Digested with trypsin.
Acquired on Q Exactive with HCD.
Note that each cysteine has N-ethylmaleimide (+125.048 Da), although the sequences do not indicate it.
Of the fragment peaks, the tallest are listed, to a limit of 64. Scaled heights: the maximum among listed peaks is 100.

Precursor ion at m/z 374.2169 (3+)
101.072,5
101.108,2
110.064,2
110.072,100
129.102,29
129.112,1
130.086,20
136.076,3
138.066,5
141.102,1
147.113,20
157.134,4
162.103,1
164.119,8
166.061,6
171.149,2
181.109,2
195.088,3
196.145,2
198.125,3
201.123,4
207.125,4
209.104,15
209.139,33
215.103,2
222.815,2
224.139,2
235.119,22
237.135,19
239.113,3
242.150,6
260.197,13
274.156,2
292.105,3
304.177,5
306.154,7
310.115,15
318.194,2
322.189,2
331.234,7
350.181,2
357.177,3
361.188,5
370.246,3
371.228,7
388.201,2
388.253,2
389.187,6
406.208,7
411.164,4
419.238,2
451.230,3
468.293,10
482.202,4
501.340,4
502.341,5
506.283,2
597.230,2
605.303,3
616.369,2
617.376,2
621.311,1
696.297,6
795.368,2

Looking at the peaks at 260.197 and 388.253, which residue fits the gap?
Gap 128.056: glutamine (Q), residue mass 128.059.

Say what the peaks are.
101.072 = imm. Q, 101.108 = a1, 129.102 = y1-H2O, 130.086 = y1-NH3, 136.076 = imm. Y, 147.113 = y1, 260.197 = y2, 274.156 = b2-H2O, 370.246 = y3-H2O, 371.228 = y3-NH3, 388.201 = b3-H2O, 388.253 = y3, 406.208 = b3, 501.340 = y4, 616.369 = y5

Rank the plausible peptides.
- KYNVDIQIK (0.99)